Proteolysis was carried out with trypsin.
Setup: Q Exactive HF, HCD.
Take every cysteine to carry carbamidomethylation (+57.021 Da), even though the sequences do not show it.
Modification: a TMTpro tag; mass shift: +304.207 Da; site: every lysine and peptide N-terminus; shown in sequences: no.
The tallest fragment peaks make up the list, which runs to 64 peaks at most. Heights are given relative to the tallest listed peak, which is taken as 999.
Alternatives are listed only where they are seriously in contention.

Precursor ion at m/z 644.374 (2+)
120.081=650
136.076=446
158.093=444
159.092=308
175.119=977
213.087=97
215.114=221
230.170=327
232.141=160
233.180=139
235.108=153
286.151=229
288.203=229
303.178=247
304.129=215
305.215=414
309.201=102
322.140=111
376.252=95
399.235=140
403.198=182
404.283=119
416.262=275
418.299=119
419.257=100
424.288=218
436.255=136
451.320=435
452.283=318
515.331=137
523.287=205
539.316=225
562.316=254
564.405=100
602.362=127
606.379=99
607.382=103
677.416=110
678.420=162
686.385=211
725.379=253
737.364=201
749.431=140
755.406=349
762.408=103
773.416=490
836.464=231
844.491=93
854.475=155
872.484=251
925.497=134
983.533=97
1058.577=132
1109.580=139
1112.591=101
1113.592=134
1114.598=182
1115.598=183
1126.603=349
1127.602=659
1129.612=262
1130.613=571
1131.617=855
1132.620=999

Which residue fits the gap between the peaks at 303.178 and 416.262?
The gap equals 113.084 and corresponds to leucine or isoleucine (L/I), which has a residue mass of 113.084.

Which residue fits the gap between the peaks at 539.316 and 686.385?
It works out to 147.069, which fits phenylalanine (F) (residue mass 147.068).

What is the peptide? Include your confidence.
- FSFSVLAGR - very strong, 99%

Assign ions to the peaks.
Imm-F at 120.081, y(1)-17 at 158.093, y(1) at 175.119, y(2)-17 at 215.114, y(2) at 232.141, y(3)-17 at 286.151, y(3) at 303.178, int(SFS-18) at 304.129, whole tag at 305.215, int(SFS) at 322.140, y(4)-17 at 399.235, y(4) at 416.262, a(1) at 424.288, b(1) at 452.283, y(5) at 515.331, b(2) at 539.316, y(6) at 602.362, b(3) at 686.385, y(7) at 749.431, b(4)-18 at 755.406, b(4) at 773.416, y(8) at 836.464, a(5) at 844.491, b(5)-18 at 854.475, b(5) at 872.484